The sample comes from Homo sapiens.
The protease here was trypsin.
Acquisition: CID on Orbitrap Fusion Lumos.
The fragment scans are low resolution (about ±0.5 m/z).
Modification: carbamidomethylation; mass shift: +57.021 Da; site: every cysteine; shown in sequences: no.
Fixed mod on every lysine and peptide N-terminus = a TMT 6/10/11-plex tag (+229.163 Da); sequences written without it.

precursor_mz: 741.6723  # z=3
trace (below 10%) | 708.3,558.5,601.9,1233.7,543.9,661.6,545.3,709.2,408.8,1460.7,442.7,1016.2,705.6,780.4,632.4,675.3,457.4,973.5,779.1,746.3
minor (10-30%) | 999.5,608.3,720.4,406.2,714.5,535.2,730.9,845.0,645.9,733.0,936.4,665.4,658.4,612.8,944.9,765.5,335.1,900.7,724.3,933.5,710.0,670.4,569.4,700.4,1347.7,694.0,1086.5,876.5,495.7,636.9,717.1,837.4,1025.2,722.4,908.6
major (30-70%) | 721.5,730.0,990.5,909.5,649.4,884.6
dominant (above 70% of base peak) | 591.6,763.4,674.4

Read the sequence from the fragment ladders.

The precursor, m/z 741.6723 with charge state 3+, has neutral mass 2221.995 Da.

y ions in order from the C-terminus, measured from water plus a proton (19.018):
y2 335.1: +316.1 = a gap that could be C(+57.02) + R
y3 406.2: +71.1 = A
y4 535.2: +129.0 = E
y5 649.4: +114.2 = N
y6 763.4: +114.0 = N
y7 876.5: +113.1 = L/I
y8 933.5: +57.0 = G
y9 990.5: +57.0 = G
Subtract the last y ion from the whole peptide (MH+): 1232.5 = residues not identified by this step

The b series is read from the N-terminus and starts from a proton (1.007):
b2 457.4: +456.4 = a gap that could be A + R, or L/I + N, or Q + V, after taking off the terminal +229.16
b3 558.5: +101.1 = T
b4 721.5: +163.0 = Y
b5 884.6: +163.1 = Y
b6 999.5: +114.9 = D
b7 1086.5: +87.0 = S
b8 1233.7: +147.2 = a gap consistent with F, or M(+15.99)
b? 1347.7: +114.0 = a gap consistent with N, or G + G
b? 1460.7: +113.0 = L/I

Sequence with mass gaps: {456.4}TYYDS{147.2}GGLNNEA{316.1}. Each L may be isoleucine.

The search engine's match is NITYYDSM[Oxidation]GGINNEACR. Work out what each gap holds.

Gap 456.4 -> [TMT6plex]-NI (456.290)
Gap 147.2 -> M[Oxidation] (147.035)
Gap 316.1 -> C[Carbamidomethyl]R (316.132)
Total: 2221.994 Da calculated, 2221.995 Da from the precursor.

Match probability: 99%
Fragment annotation:
335.1	y2
406.2	y3
535.2	y4
649.4	y5
763.4	y6
876.5	y7
933.5	y8
990.5	y9
495.7	y9(2+)
569.4	y10(2+)
612.8	y11(2+)
670.4	y12(2+)
457.4	b2
558.5	b3
721.5	b4
884.6	b5
999.5	b6
1086.5	b7
1233.7	b8
645.9	b9(2+)
1347.7	b10
674.4	b10(2+)
1460.7	b11
845.0	b13(2+)
909.5	b14(2+)
944.9	b15(2+)
1025.2	b16(2+)
632.4	y5-NH3
746.3	y6-NH3
973.5	y9-NH3
636.9	b9-H2O(2+)
665.4	b10-H2O(2+)
779.1	b12-H2O(2+)
900.7	b14-H2O(2+)
1016.2	b16-H2O(2+)
722.4	b4 13C